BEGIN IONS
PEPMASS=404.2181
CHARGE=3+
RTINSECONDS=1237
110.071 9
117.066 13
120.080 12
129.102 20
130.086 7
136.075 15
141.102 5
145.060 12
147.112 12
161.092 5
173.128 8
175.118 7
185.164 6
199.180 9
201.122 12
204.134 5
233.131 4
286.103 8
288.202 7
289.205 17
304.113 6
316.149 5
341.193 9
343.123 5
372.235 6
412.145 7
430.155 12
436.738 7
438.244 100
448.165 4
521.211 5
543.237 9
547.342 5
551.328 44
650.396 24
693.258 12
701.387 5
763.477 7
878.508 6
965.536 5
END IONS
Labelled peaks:
147.112  y1
341.193  y2
438.244  y3
551.328  y4
650.396  y5
763.477  y6
878.508  y7
965.536  y8
145.060  b2
448.165  b5
129.102  y1-H2O
130.086  y1-NH3
430.155  b5-H2O
543.237  b6-H2O
117.066  a2
286.103  TSD-H2O internal
304.113  TSD internal
316.149  SDI internal
110.071  imm. H
Leading candidate: SGTSDIVLPH[Carbamidomethyl]K (more likely than not, 70%)
Precursor neutral mass: 1209.632 Da

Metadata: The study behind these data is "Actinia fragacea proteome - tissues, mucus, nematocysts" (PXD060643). This sample is of Actinia fragacea origin. Conditions of this sample: extract: SDT buffer protein extract, trypsin digest. The digesting enzyme was trypsin. Instrument used: Q Exactive HF. Fragmentation used: HCD.